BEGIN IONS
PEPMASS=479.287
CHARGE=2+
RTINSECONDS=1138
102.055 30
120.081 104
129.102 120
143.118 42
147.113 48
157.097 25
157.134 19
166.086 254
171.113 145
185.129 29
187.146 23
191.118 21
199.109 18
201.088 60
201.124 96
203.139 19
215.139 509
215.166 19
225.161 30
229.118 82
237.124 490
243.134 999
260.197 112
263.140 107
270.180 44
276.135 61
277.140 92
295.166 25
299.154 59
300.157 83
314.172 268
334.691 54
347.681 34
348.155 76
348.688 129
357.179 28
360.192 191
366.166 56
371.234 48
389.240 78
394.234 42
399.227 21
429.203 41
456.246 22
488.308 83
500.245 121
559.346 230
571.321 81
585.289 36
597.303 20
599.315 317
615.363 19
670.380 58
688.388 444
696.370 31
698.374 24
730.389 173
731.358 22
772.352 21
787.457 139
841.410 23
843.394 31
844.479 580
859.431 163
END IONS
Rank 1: LGVEAVEIK
Certainty: medium
Next best: LGVEAVELK, very low
Mass alone cannot separate the I and L versions.
Fragment annotation under the best match: y1 = 147.113, y2 = 260.197, y3 = 389.240, y4 = 488.308, y5 = 559.346, y6 = 688.388, y7 = 787.457, y7++ = 394.234, y8 = 844.479, b2 = 171.113, b3 = 270.180, b4 = 399.227, b7 = 698.374, y1-H2O = 129.102, y3-H2O = 371.234, y6-H2O = 670.380, a2 = 143.118, internal-VEA = 300.157, internal-GVEA = 357.179, immonium E = 102.055

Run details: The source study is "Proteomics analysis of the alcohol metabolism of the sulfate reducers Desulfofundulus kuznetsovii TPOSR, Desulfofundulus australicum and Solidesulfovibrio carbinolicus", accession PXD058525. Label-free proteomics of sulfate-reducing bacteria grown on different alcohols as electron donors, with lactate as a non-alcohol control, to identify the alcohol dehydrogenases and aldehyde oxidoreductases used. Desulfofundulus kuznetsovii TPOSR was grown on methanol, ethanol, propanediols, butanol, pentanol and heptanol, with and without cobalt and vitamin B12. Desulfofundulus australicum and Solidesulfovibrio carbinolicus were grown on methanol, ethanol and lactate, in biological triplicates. Sample conditions: organism: Desulfofundulus kuznetsovii; strain: TPOSR; material: cells; genotype: wild type; treatment: electron donor: lactate (control); dose: 20 mM; time: mid-exponential phase; setting: 55 °C. The peptides come from proteins digested with trypsin. Setup: Orbitrap Exploris 480, HCD.